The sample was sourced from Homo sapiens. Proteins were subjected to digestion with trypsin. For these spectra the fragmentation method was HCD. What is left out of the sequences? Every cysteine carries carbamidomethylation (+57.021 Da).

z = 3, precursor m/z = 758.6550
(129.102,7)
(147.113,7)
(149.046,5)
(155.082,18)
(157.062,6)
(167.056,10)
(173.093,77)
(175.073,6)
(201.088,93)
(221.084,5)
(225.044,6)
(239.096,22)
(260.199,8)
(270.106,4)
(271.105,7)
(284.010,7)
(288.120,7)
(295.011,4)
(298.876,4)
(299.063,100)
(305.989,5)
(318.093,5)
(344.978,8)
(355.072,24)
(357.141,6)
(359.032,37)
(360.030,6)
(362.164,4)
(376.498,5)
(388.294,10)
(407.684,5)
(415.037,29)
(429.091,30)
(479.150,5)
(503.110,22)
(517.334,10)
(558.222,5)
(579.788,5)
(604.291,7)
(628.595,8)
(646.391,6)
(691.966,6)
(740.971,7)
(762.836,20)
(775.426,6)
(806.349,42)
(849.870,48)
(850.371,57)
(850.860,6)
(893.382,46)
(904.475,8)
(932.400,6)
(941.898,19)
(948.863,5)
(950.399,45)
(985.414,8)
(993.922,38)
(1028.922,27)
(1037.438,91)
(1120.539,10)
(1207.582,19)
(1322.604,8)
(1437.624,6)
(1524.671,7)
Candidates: {"AESSNSSSSDDSSEEEEEKLK": "99%"}
Formula: C87H140N24O47
Precursor error: +5.7 ppm
Bonds covered: 18 of 20
Source protein: Nucleolar and coiled-body phosphoprotein 1 (NOLC1, Q14978)
Residues: 514-534
Neutral mass: 2272.943 Da
Fragment ions: y1 (147.113); y2 (260.199); y3 (388.294); y4 (517.334); y5 (646.391); y6 (775.426); y7 (904.475); y9 (1120.539); y10 (1207.582); y10²⁺ (604.291); y11 (1322.604); y12 (1437.624); y13 (1524.671); y13²⁺ (762.836); y14²⁺ (806.349); y15²⁺ (849.870); y16²⁺ (893.382); y17²⁺ (950.399); y18²⁺ (993.922); y19²⁺ (1037.438); y19³⁺ (691.966); b2 (201.088); b3 (288.120); y1-H2O (129.102); y17-NH3²⁺ (941.898); y18-NH3²⁺ (985.414); y19-NH3²⁺ (1028.922); b3-H2O (270.106); b4-H2O (357.141); b6-H2O (558.222); a2 (173.093); internal SS-H2O (157.062); internal SS (175.073); internal SDD (318.093); y15²⁺ 13C (850.371)